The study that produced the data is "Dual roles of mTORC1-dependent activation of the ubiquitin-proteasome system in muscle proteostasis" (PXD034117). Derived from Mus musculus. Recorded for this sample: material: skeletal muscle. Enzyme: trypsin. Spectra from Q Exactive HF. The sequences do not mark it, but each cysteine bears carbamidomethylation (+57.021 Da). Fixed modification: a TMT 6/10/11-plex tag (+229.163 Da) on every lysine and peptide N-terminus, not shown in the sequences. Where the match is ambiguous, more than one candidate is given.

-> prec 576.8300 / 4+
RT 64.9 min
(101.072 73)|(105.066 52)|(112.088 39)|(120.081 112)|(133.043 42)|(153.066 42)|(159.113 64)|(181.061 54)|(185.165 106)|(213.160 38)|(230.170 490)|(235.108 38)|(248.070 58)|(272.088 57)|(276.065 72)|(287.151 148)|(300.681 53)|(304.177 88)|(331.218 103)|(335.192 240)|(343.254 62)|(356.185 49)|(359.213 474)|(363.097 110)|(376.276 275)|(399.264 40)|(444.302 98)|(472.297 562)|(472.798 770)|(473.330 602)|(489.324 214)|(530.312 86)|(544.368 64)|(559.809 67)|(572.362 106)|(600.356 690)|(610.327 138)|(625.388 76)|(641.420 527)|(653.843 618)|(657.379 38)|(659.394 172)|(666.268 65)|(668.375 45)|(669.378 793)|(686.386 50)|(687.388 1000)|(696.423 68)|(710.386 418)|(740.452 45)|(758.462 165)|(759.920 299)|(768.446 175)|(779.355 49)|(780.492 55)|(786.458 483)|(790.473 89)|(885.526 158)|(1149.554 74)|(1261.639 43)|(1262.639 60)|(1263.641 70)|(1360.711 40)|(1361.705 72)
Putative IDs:
#1 ELQSVVLSCDFRPAPK | 99%
Modified residues: only the fixed ones
Chemical formula: C97[13C]8H172N24[15N]2O29S
Calculated mass: 2303.2713 Da
Protein: Obscurin (Obscn, A2AAJ9)
Position in protein: 2914-2929
Taxon: Mus musculus
Measured neutral mass: 2303.291 Da
Residues the ladder does not order: none
Explained peaks:
b4 687.388
b4-H2O 669.378
y6²⁺ 472.798
b3 600.356
y9²⁺ 653.843
y2 473.330
b2 472.297
y4 641.420
tag ion 230.170
b5 786.458
b1 359.213
y10²⁺ 710.386
y11²⁺ 759.920
y1 376.276
b5-H2O 768.446
a4 659.394
a5 758.462
b6 885.526
y8²⁺ 610.327
imm F 120.081
internal-SCD 363.097
internal-VL-CO 185.165
a3 572.362
a1 331.218
a2 444.302
internal-FR 304.177
y7²⁺ 530.312
imm Q 101.072
internal-CD 276.065
y3 544.368
internal-SC 248.070
y5-NH3 780.492
imm C(cam) 133.043
b10 1360.711
y5²⁺ 399.264
imm R-NH3 112.088
internal-VL 213.160